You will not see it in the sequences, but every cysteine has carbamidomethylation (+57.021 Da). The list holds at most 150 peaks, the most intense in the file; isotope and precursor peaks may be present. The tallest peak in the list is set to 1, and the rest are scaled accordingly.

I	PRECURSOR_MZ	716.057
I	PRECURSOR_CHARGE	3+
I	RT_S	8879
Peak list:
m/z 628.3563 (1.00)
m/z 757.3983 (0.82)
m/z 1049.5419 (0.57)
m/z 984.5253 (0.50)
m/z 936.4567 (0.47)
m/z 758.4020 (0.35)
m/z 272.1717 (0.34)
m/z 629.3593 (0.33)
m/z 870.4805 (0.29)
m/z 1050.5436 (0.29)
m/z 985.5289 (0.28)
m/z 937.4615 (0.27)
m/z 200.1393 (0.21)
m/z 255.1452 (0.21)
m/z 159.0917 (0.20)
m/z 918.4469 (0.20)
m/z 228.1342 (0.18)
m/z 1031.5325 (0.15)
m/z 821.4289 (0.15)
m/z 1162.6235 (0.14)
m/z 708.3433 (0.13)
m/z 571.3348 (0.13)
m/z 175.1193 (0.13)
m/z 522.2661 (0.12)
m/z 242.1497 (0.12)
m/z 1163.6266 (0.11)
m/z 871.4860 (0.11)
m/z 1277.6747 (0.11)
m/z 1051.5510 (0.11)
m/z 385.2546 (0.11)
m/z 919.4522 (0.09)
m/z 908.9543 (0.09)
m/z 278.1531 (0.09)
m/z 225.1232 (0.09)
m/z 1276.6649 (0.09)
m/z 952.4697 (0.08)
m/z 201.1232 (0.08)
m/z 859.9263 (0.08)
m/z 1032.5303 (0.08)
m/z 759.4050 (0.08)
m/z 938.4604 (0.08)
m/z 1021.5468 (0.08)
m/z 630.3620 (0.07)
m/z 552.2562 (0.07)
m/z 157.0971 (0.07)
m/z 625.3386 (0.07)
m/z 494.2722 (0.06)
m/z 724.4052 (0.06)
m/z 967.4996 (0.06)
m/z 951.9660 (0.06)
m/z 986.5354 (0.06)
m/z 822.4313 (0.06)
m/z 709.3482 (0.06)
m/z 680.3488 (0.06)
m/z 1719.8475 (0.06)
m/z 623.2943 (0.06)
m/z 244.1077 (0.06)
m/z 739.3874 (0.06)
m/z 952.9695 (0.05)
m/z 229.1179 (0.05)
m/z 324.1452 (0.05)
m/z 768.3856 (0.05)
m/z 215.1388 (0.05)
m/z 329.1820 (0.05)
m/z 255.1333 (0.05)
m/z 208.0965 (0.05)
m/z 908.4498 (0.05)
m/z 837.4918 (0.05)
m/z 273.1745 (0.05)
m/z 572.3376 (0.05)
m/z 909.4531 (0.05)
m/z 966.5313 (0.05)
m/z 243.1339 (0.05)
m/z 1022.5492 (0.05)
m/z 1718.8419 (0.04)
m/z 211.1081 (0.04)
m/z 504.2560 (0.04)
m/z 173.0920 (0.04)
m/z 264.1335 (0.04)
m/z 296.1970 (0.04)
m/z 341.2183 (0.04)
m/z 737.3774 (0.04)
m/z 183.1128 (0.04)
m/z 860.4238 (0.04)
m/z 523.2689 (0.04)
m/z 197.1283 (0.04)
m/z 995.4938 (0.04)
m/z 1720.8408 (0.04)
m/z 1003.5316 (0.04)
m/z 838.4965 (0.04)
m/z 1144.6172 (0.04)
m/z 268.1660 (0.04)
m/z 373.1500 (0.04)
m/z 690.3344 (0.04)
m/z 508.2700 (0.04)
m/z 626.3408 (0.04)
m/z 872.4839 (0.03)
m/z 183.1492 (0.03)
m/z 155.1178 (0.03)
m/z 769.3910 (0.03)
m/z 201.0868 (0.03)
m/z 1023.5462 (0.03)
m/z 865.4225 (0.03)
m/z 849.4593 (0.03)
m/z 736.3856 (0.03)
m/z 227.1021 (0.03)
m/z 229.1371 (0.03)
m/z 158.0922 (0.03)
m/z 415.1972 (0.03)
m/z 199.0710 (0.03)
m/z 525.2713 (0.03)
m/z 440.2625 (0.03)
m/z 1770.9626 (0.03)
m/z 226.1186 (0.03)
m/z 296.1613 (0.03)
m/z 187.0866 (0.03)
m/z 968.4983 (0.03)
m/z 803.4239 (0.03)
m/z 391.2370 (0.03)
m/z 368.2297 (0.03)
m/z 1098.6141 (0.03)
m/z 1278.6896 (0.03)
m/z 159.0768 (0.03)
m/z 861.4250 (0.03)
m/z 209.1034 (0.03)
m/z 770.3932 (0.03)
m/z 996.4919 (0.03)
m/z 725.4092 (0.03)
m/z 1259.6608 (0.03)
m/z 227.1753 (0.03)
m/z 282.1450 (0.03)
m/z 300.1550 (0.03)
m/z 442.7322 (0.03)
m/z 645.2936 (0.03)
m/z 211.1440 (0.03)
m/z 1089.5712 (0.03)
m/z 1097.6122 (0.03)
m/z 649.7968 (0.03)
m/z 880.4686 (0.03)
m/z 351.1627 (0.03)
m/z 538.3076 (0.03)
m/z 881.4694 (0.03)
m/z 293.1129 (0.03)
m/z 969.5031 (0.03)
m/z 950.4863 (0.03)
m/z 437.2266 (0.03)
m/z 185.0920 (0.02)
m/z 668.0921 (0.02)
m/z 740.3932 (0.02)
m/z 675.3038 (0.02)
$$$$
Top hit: EAIAHWLDLINIEGWIPR (confidence 99%)
Modifications: none; Calculated monoisotopic mass: 2145.1371 Da; Neutral mass: 2145.149 Da
Explained peaks: 158.0922 y1-NH3, 159.0917 immonium W, 173.0920 a2, 175.1193 y1, 183.1492 int(IP-CO), 200.1393 int(IN-CO), 201.0868 b2, 201.1232 int(LD-CO), 209.1034 int(AH), 211.1440 int(IP), 215.1388 int(IE-CO), 225.1232 int(IE-H2O), 227.1753 int(LI), 228.1342 int(IN), 229.1179 int(LD), 229.1371 int(IN) 13C, 243.1339 int(IE), 244.1077 int(GW), 255.1452 y2-NH3, 272.1717 y2, 273.1745 y2 13C, 282.1450 int(IEG-H2O), 296.1613 b3-H2O, 300.1550 int(IEG), 324.1452 int(HW), 341.2183 int(LIN), 368.2297 y3-NH3, 373.1500 int(EGW), 385.2546 y3, 415.1972 int(WLD), 437.2266 int(HWL), 494.2722 a5, 504.2560 b5-H2O, 508.2700 int(IAHW), 522.2661 b5, 523.2689 b5 13C, 525.2713 b9(2+), 552.2562 int(HWLD), 571.3348 y4, 572.3376 y4 13C, 628.3563 y5, 629.3593 y5 13C, 630.3620 y5 13C2, 680.3488 a6, 690.3344 b6-H2O, 708.3433 b6, 709.3482 b6 13C, 739.3874 y6-H2O, 740.3932 y6-H2O 13C, 757.3983 y6, 758.4020 y6 13C, 759.4050 y6 13C2, 803.4239 b7-H2O, 821.4289 b7, 822.4313 b7 13C, 870.4805 y7, 871.4860 y7 13C, 872.4839 y7 13C2, 918.4469 b8-H2O, 919.4522 b8-H2O 13C, 936.4567 b8, 937.4615 b8 13C, 938.4604 b8 13C2, 967.4996 y8-NH3, 968.4983 y8-NH3 13C, 969.5031 y8-NH3 13C2, 984.5253 y8, 985.5289 y8 13C, 986.5354 y8 13C2, 1021.5468 a9, 1022.5492 a9 13C, 1023.5462 a9 13C2, 1031.5325 b9-H2O, 1032.5303 b9-H2O 13C, 1049.5419 b9, 1050.5436 b9 13C, 1051.5510 b9 13C2, 1097.6122 y9, 1098.6141 y9 13C, 1144.6172 b10-H2O, 1162.6235 b10, 1163.6266 b10 13C, 1276.6649 b11, 1277.6747 b11 13C

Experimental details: Source organism: Dicentrarchus labrax. Sample details: material: liver; time: 85 days of feeding. The digesting enzyme was trypsin. Mass spectrometer: Q Exactive.